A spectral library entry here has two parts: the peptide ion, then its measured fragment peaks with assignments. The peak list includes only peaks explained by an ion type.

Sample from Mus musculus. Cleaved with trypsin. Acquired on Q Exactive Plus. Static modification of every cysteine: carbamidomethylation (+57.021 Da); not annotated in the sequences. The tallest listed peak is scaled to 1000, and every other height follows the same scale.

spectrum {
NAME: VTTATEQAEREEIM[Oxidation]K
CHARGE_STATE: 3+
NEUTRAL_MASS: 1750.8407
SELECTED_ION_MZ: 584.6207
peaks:
129.10	457 "y1-18",
130.09	185 "y1-17",
147.11	244 "y1",
173.13	1000 "a2",
183.11	182 "b2-18",
201.12	341 "b2",
230.15	162 "y2-64",
284.16	41 "b3-18",
294.15	216 "y2",
343.23	46 "y3-64",
402.21	52 "y6-18^2+",
575.28	74 "y9^2+",
658.33	132 "y11-64^2+",
690.33	195 "y11^2+",
693.85	49 "y12-64^2+",
694.35	72 "y12-64^2+ isotope",
716.85	36 "y12-18^2+",
725.85	139 "y12^2+",
744.37	400 "y13-64^2+",
767.38	33 "y13-18^2+",
776.37	336 "y13^2+",
794.90	165 "y14-64^2+",
826.90	151 "y14^2+",
1021.49	51 "y8"
}
How sure: high